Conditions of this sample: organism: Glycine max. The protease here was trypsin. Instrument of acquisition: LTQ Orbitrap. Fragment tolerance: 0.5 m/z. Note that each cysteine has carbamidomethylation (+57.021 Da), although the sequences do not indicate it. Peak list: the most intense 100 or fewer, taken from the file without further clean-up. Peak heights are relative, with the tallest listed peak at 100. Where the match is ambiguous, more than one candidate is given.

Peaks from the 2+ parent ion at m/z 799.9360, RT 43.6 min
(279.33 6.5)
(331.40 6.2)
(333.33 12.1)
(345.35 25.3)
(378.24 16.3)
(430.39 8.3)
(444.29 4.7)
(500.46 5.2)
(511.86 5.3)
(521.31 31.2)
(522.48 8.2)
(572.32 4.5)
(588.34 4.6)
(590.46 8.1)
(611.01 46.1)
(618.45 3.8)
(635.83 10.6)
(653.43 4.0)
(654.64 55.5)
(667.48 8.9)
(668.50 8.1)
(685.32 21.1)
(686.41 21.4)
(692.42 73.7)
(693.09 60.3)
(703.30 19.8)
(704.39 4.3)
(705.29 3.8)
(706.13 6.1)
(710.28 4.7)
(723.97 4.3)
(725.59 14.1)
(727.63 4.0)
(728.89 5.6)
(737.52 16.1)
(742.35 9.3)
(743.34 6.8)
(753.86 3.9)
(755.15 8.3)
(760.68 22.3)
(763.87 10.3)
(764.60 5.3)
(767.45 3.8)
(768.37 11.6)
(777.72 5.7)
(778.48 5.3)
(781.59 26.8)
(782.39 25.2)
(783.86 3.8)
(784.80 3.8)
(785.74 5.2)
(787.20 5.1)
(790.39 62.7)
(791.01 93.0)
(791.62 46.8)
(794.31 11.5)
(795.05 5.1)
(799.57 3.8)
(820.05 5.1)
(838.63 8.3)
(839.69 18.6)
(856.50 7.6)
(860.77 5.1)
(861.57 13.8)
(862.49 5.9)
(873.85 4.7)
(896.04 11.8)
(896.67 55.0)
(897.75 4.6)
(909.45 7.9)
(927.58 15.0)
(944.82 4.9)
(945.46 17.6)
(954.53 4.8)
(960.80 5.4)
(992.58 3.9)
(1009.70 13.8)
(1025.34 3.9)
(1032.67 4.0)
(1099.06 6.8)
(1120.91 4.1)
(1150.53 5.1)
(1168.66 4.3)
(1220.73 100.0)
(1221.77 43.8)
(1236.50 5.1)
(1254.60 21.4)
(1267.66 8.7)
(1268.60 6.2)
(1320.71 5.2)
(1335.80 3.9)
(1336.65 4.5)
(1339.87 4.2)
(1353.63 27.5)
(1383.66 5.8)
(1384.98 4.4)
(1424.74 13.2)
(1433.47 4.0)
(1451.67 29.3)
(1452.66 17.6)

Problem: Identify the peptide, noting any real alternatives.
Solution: STWNTLGGGAPLVVAR
Confidence: 99%

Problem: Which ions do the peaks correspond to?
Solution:
m/z 345.35: y3
m/z 444.29: y4
m/z 572.32: b5-H2O
m/z 590.46: b5
m/z 654.64: y6
m/z 685.32: b6-H2O
m/z 686.41: b6-NH3
m/z 703.30: b6
m/z 704.39: b6 isotope
m/z 706.13: y14 2+
m/z 725.59: y7
m/z 742.35: b7-H2O
m/z 760.68: b7
m/z 791.01: prec-H2O 2+
m/z 839.69: y9
m/z 856.50: b9-H2O
m/z 896.67: y10
m/z 897.75: y10 isotope
m/z 927.58: b10-H2O
m/z 945.46: b10
m/z 992.58: y11-NH3
m/z 1009.70: y11
m/z 1254.60: b13
m/z 1335.80: b14-H2O
m/z 1353.63: b14
m/z 1424.74: b15

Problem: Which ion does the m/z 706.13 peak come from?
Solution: The annotation at m/z 706.13 is y14 2+, which stands for the last 14 residues (WNTLGGGAPLVVAR), charge 2+.

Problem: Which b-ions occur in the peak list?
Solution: b5, b6, b7, b10, b13, b14 and b15.